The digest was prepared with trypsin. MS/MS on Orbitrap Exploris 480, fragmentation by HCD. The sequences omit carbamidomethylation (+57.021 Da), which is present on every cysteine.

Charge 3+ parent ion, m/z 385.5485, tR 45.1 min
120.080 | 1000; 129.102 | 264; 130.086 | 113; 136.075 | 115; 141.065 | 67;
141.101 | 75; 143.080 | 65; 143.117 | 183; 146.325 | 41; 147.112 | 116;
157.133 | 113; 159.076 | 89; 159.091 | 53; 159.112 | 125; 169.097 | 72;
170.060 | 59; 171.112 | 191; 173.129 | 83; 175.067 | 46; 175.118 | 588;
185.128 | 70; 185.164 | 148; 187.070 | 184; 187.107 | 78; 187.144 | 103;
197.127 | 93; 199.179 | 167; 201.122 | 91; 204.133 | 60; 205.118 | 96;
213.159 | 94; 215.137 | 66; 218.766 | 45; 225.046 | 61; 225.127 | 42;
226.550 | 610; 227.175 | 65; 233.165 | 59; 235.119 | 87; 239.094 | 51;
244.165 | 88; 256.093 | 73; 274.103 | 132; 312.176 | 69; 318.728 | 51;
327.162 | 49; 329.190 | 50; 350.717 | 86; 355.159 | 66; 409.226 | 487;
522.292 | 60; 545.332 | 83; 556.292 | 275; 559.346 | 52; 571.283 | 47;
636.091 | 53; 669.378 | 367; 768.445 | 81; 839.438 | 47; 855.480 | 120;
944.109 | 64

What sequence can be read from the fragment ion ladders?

The precursor ion (m/z 385.5485, charge 3+) has a neutral mass of 1153.624 Da.

y series, read from the C-terminus, beginning at water plus a proton (19.018):
y1 175.118: +156.100 = R
y2 312.176: +137.058 = H
y3 409.226: +97.050 = P
y4 556.292: +147.066 = F
y5 669.378: +113.086 = L/I
y6 768.445: +99.067 = V
y7 855.480: +87.035 = S
From the final y ion to the full peptide (MH+): 299.15 = tentatively L/I + W, order unknown

Reading, N- to C-terminus: <gap 299.15>SVLFPHR (unresolved stretches are given as masses). Read L as L or I.

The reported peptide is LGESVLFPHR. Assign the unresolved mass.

- LGE: calculated 299.148, observed 299.15
Whole peptide: calculated 1153.624 Da, measured 1153.624.

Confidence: 99%
Identified fragments: 120.080 (imm(F)), 143.117 (a2), 159.076 (int GE-CO), 159.112 (int SV-CO), 169.097 (int SV-H2O), 171.112 (b2), 175.118 (y1), 185.164 (int VL-CO), 187.070 (int GE), 187.107 (int SV), 205.118 (y3++), 213.159 (int VL), 235.119 (int PH), 256.093 (int GES-H2O), 274.103 (int GES), 312.176 (y2), 409.226 (y3), 556.292 (y4), 669.378 (y5), 768.445 (y6), 855.480 (y7)